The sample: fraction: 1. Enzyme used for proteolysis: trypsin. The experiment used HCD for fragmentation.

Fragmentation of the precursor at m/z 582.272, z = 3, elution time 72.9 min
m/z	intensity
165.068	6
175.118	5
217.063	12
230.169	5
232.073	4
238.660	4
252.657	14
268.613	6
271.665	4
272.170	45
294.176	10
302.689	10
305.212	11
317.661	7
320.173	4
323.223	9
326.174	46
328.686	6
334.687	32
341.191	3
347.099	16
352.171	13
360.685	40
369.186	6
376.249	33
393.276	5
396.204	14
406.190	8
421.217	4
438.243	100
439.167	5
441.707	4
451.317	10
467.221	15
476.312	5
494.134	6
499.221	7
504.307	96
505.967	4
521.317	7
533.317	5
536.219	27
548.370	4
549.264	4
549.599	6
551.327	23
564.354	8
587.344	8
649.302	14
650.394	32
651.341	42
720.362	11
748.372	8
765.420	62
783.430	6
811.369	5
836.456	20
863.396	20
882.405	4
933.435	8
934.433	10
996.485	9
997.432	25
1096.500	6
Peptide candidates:
1) [TMTpro]-AQM[Oxidation]C[Carbamidomethyl]ADVLPS[Phospho]PR	secure
Modified residues: a TMTpro tag on the N-terminus, oxidation on M3, carbamidomethylation on C4 and phosphorylation on S10; Explained intensity: 65%; Cleavages seen: 11 of 11; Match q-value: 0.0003; Order not fixed by the main ion series: none
Fragment ions: y1 = 175.12, internal C[Carbamidomethyl]A = 232.07, y4^2 = 268.61, y2 = 272.17, cleaved tag = 305.21, y3-98 = 341.19, internal C[Carbamidomethyl]AD = 347.10, b1 = 376.25, y4-98 = 438.24, y3 = 439.17, a2 = 476.31, internal M[Oxidation]C[Carbamidomethyl]AD = 494.13, b2 = 504.31, y4 = 536.22, y5-98 = 551.33, b3-64 = 587.34, y5 = 649.30, y6-98 = 650.39, b3 = 651.34, y6 = 748.37, y7-98 = 765.42, b4 = 811.37, y8-98 = 836.46, y7 = 863.40, b5 = 882.41, b6-64 = 933.44, y8 = 934.43, y9-98 = 996.49, b6 = 997.43, b7 = 1096.50